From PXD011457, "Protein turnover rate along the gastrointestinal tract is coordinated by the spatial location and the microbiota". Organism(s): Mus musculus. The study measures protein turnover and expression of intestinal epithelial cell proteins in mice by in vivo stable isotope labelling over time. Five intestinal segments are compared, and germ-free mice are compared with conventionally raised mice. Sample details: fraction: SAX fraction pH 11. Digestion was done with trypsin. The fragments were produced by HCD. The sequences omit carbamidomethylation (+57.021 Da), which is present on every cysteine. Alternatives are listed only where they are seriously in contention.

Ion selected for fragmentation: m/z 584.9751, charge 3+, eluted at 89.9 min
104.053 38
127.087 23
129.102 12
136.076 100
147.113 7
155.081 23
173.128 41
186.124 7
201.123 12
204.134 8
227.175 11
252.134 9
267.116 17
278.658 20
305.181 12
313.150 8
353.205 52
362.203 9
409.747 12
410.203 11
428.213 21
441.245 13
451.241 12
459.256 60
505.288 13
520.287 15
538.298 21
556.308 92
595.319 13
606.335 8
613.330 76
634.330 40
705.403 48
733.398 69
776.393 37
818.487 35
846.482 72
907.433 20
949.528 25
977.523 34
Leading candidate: SLYRNVLMYGPPGTGK
Reliability: confident, 99%
Mods: none; Elemental formula: C79H125N21O22S; Matched intensity: 88%; Protein's organism: Mus musculus; Observed mass: 1751.903 Da; Order taken from the database: S1-L2, Y3-R4
Marked peaks: 104.053 = M immonium, 127.087 = internal GP-CO, 129.102 = y1-H2O, 136.076 = Y immonium, 147.113 = y1, 155.081 = internal GP, 173.128 = a2, 186.124 = y2-H2O, 201.123 = b2, 204.134 = y2, 252.134 = b4-NH3++, 278.658 = y6++, 305.181 = y3, 313.150 = internal PGTG, 362.203 = y4, 410.203 = internal PPGTG, 441.245 = y5-H2O, 459.256 = y5, 520.287 = b4, 538.298 = y6-H2O, 556.308 = y6, 595.319 = y7-H2O, 606.335 = a5, 613.330 = y7, 634.330 = b5, 705.403 = a6, 733.398 = b6, 776.393 = y8, 818.487 = a7, 846.482 = b7, 907.433 = y9, 949.528 = a8, 977.523 = b8